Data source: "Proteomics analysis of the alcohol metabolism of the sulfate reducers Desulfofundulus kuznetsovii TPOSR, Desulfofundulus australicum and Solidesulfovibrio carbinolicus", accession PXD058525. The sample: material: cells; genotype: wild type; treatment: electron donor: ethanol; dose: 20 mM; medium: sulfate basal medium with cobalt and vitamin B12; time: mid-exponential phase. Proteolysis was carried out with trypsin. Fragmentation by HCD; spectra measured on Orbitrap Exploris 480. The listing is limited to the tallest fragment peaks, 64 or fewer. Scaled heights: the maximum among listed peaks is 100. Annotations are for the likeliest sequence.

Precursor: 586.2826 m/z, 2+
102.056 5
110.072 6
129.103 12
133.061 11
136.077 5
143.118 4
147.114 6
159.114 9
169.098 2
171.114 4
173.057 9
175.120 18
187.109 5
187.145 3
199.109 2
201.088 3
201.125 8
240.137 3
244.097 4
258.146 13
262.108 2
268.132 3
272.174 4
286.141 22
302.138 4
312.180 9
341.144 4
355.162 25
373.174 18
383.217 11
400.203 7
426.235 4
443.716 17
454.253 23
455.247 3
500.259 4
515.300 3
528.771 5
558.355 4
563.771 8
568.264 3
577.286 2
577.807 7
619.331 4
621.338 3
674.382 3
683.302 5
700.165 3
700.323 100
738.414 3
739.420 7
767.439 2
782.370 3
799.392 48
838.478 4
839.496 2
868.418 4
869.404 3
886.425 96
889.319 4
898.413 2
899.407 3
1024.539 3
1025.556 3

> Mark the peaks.
110.07 = imm(H); 143.12 = internal GL-CO; 159.11 = internal SV-CO; 169.10 = internal SV-H2O; 171.11 = internal GL; 173.06 = b2; 175.12 = y1; 187.11 = internal SV; 201.13 = internal LS; 258.15 = a3; 268.13 = b3-H2O; 286.14 = b3; 302.14 = internal SVD; 312.18 = y2; 355.16 = b4-H2O; 373.17 = b4; 383.22 = y3; 400.20 = y7^2+; 443.72 = y8^2+; 454.25 = y4; 500.26 = y9^2+; 528.77 = y10^2+; 568.26 = y5-NH3; 683.30 = y6-NH3; 700.32 = y6; 782.37 = y7-NH3; 799.39 = y7; 868.42 = y8-H2O; 869.40 = y8-NH3; 886.43 = y8

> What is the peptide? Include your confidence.
1. DGLSVDMAAHR (99%)

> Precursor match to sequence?
With a calculated m/z of 586.2799, the error comes to +4.7 ppm.